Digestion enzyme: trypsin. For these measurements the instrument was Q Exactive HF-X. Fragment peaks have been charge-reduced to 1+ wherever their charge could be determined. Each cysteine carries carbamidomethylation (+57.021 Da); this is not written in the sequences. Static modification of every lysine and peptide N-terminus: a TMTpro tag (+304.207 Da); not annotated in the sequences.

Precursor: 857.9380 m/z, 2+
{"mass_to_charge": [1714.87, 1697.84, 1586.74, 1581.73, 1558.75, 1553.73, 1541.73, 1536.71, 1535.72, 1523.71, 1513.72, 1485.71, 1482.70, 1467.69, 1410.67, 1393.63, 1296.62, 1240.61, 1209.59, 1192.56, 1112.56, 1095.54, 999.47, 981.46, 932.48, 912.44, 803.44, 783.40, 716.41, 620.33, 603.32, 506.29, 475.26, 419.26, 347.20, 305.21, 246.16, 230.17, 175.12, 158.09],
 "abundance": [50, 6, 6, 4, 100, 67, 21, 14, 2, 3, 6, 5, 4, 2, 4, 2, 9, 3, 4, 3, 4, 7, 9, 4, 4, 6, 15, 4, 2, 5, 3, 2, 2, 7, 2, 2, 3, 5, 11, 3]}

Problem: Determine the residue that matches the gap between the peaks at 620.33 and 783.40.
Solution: The spacing comes out at 163.07. That corresponds to tyrosine (Y), residue mass 163.06.

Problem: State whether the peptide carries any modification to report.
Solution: No.

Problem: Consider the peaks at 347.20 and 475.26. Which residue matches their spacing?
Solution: Between the peaks lies a gap of 128.06, matching glutamine (Q), for which the residue mass is 128.06.

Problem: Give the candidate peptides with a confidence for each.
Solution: NSNYESIQQTAR, 0.99

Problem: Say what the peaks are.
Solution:
y(1) 175.12
y(2) 246.16
y(3) 347.20
y(4) 475.26
y(5) 603.32
y(6) 716.41
y(7) 803.44
y(8) 932.48
y(9) 1095.54
y(10) 1209.59
y(11) 1296.62
b(1) 419.26
b(2) 506.29
b(3) 620.33
b(4) 783.40
b(5) 912.44
b(6) 999.47
b(7) 1112.56
b(8) 1240.61
y(1)-NH3 158.09
y(10)-NH3 1192.56
b(6)-H2O 981.46
precursor 1714.87
cleaved tag 305.21